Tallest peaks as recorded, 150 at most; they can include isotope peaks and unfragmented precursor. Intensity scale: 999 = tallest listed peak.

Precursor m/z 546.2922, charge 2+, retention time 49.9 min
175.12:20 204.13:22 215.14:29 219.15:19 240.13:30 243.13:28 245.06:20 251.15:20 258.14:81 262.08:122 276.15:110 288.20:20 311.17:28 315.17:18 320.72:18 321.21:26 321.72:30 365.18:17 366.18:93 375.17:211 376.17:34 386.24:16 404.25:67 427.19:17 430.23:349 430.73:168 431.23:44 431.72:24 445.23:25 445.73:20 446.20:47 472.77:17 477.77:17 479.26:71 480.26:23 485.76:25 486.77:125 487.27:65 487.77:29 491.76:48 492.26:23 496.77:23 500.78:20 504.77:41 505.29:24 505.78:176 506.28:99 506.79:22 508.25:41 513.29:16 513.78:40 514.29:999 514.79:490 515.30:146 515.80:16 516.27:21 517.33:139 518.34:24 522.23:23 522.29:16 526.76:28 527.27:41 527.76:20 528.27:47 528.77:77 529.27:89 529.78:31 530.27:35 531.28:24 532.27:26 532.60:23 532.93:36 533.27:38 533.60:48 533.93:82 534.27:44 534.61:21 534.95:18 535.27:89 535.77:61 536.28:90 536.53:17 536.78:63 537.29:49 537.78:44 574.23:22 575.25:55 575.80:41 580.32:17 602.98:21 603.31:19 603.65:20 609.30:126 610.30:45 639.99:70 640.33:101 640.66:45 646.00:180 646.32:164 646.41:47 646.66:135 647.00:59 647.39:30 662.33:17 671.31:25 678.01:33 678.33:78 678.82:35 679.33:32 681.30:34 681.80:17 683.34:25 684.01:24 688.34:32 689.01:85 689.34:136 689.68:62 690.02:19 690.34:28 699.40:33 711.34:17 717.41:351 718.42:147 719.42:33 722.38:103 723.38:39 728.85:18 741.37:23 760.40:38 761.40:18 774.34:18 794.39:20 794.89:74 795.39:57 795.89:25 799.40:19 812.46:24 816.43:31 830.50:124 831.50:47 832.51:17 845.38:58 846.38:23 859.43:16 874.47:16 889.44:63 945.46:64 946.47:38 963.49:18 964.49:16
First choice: M[+15.9949]NLAELKEK - very strong
Mods: oxidation on M1
Formula: C46H82N12O16S
Calculated mass: 1090.5692 Da
Precursor error: +0.6 ppm
Cleavages seen: 8 of 8
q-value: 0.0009
Neutral mass: 1090.570 Da
Ions assigned: 245.06: b2-NH3, 258.14: y2-H2O, 262.08: b2, 276.15: y2, 311.17: b3-CH4SO, 375.17: b3, 376.17: b3 isotope, 386.24: y3-H2O, 404.25: y3, 446.20: b4, 472.77: y8++, 514.29: p-CH4SO++, 514.79: p-CH4SO++ isotope, 515.30: p-CH4SO++ 2nd isotope, 515.80: p-CH4SO++ 3rd isotope, 517.33: y4, 537.78: p-NH3++, 575.25: b5, 671.31: b6-NH3, 688.34: b6, 699.40: y6-H2O, 717.41: y6, 718.42: y6 isotope, 719.42: y6 2nd isotope, 799.40: b7-NH3, 816.43: b7, 830.50: y7, 831.50: y7 isotope, 832.51: y7 2nd isotope, 945.46: b8, 946.47: b8 isotope

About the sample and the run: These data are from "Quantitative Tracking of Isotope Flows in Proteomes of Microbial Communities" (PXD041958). Experimental condition: organism: acid mine drainage microbial community; material: biofilm; time: time point 0; setting: laboratory bioreactor, 40 °C, aerobic. The peptides result from digestion with trypsin. The mass spectrometer used was LTQ Orbitrap Velos, with CID as the fragmentation method.